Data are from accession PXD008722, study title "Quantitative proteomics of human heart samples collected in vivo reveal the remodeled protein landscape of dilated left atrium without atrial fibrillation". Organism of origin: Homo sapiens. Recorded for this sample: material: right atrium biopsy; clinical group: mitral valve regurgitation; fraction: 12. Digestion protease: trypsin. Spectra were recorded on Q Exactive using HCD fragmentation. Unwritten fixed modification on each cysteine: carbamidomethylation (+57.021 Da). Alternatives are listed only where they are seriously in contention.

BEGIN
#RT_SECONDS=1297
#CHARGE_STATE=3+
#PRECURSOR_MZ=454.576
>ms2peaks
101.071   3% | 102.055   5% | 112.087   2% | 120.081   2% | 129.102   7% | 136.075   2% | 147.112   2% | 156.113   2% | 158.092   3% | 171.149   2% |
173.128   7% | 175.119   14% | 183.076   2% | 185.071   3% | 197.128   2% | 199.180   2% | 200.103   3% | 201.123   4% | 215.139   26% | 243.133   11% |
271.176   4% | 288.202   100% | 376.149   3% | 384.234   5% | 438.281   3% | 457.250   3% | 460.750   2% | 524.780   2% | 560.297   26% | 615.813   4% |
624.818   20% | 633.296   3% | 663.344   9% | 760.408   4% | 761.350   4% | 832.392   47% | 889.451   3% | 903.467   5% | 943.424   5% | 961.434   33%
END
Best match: LEAQTRP(+15.99)FDIR (likely, 70%); or other (long shot, 30%)
Precursor neutral mass: 1360.706 Da
Assigned peaks:
  101.07 imm(Q)
  102.06 imm(E)
  112.09 imm(R-NH3)
  120.08 imm(F)
  158.09 y1-NH3
  175.12 y1
  200.10 AQ internal
  215.14 a2
  243.13 b2
  271.18 y2-NH3
  288.20 y2
  376.15 P(+15.99)FD internal
  457.25 AQTR internal
  460.75 y7^2
  524.78 y8^2
  560.30 y9^2
  615.81 y10-H2O^2
  624.82 y10^2
  663.34 y5
  903.47 y7-NH3